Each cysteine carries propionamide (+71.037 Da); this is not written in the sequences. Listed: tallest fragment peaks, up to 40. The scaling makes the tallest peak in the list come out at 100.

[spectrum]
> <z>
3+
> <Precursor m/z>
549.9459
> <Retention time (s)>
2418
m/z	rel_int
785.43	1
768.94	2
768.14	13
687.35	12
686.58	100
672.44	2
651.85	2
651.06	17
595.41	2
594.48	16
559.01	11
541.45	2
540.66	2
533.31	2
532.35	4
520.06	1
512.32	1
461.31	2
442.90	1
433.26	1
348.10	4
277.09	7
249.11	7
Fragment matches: 249.11 a2, 277.09 b2, 348.10 b3, 532.35 b5, 559.01 y9++, 594.48 y10++, 651.06 y11++, 686.58 y12++, 768.14 y13++
Top candidate: IYALAPGDRDWNTR, probable
PTMs: none | Calculated mass: 1646.8165 Da | Share of listed intensity explained: 85% | Bonds covered: 5 of 13 | Neutral mass: 1646.816 Da

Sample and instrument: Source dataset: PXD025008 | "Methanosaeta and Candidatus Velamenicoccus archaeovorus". The sample: run type: fraction series; organism: Methanosaeta and Candidatus Velamenicoccus archaeovorus (enrichment culture); material: cells; medium: methanogenic medium with limonene as carbon source; fraction: gel slice 02. The digesting enzyme was trypsin. Measured on LTQ Orbitrap Velos (CID). Expect fragment mass errors of up to 0.5 m/z.